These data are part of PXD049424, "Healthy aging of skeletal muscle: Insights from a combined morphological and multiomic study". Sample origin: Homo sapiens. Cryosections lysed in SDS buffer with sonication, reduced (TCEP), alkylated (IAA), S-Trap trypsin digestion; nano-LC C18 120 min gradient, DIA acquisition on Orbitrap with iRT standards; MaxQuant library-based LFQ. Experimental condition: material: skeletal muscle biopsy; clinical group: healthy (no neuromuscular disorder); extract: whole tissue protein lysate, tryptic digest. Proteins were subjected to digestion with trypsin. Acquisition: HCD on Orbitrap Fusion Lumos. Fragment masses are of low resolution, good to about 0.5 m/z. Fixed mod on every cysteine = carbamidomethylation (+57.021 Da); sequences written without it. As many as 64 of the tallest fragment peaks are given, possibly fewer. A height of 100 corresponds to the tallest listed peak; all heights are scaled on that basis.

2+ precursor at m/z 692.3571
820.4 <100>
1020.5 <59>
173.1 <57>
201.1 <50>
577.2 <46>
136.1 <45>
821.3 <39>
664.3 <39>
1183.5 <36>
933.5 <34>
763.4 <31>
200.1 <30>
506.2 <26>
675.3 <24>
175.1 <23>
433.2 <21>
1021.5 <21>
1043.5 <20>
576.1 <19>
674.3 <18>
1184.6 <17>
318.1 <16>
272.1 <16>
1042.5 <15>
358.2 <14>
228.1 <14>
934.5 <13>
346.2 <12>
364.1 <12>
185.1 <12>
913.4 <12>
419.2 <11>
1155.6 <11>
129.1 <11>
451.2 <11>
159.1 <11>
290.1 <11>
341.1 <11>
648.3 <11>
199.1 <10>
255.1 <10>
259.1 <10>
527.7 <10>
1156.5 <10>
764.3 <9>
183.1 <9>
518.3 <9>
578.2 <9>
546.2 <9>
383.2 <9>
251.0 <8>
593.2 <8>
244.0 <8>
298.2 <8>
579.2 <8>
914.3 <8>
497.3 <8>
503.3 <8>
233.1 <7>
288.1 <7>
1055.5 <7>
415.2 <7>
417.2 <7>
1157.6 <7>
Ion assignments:
| m/z | ion |
|---|---|
| 175.1 | y1 |
| 272.1 | y2 |
| 419.2 | y3 |
| 506.2 | y4 |
| 577.2 | y5 |
| 763.4 | y6 |
| 820.4 | y7 |
| 933.5 | y8 |
| 1020.5 | y9 |
| 1183.5 | y10 |
| 201.1 | b2 |
| 364.1 | b3 |
| 451.2 | b4 |
| 255.1 | y2-NH3 |
| 183.1 | b2-H2O |
| 346.2 | b3-H2O |
| 433.2 | b4-H2O |
| 546.2 | b5-H2O |
| 173.1 | a2 |
| 593.2 | a6 |
| 136.1 | imm. Y |
| 159.1 | imm. W |
| 578.2 | y5+i |
| 764.3 | y6+i |
| 821.3 | y7+i |
| 934.5 | y8+i |
| 1021.5 | y9+i |
| 1184.6 | y10+i |
Proposed sequence: SLYSLGWASFPR
ID confidence: high
Next best: none found
Elemental formula: C66H94N16O17
Calculated mass: 1382.6983 Da
Error: +1.0 ppm
Bonds covered: 10 of 11
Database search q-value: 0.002
Source protein: Cytochrome c oxidase subunit 7A1, mitochondrial (COX7A1, P24310)
Observed mass: 1382.700 Da